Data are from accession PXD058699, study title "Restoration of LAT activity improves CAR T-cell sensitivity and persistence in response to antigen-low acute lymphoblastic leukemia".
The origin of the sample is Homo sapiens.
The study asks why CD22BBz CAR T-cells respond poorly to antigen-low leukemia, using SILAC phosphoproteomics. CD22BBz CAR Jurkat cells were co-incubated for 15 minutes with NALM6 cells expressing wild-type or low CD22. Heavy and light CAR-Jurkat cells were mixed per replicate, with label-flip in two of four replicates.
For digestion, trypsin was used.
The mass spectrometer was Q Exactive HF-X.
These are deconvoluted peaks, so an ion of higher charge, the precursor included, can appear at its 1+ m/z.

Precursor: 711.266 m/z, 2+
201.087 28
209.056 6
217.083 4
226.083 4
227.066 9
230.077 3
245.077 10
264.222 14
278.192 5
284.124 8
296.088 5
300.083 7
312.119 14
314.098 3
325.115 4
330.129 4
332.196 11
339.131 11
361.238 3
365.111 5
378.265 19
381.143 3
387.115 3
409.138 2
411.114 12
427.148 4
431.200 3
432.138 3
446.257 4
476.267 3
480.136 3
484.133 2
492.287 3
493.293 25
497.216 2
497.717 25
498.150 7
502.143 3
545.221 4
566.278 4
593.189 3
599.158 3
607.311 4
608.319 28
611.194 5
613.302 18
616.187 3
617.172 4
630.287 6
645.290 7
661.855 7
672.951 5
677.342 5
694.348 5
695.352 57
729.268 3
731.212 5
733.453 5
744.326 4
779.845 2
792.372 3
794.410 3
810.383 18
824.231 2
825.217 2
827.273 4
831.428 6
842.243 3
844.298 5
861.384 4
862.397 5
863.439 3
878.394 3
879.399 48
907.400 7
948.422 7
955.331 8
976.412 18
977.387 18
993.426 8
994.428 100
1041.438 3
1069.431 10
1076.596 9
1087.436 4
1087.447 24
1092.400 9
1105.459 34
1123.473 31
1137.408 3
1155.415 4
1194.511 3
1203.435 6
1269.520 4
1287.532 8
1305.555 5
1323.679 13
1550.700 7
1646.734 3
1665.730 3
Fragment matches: {"y2": 264.222, "y3": 378.265, "y4": 493.293, "y5": 608.319, "y6": 695.352, "y7": 810.383, "y9": 1092.400, "b2": 201.087, "b3": 330.129, "y3-NH3": 361.238, "y4-NH3": 476.267, "y6-H2O": 677.342, "y7-H2O": 792.372, "y8-H3PO4": 879.399, "y9-H3PO4": 994.428, "y9-H3PO4(2+)": 497.717, "y10-H3PO4": 1123.473, "y10-H2O": 1203.435, "y11-H3PO4": 1194.511, "b3-H2O": 312.119, "b4-H2O": 427.148, "internal ED-CO": 217.083, "internal ED-H2O": 227.066, "internal DN": 230.077, "internal ED": 245.077, "internal SDDN": 432.138}
Putative peptide: EAEDS[Phospho]DSDDNIK[Label:2H(4)]
Posterior probability: 0.99
Theoretical neutral mass: 1420.5181 Da
Bond coverage: 8 of 11
Organism: Homo sapiens
Order not fixed by the main ion series: E1-A2, D4-S5, I11-K12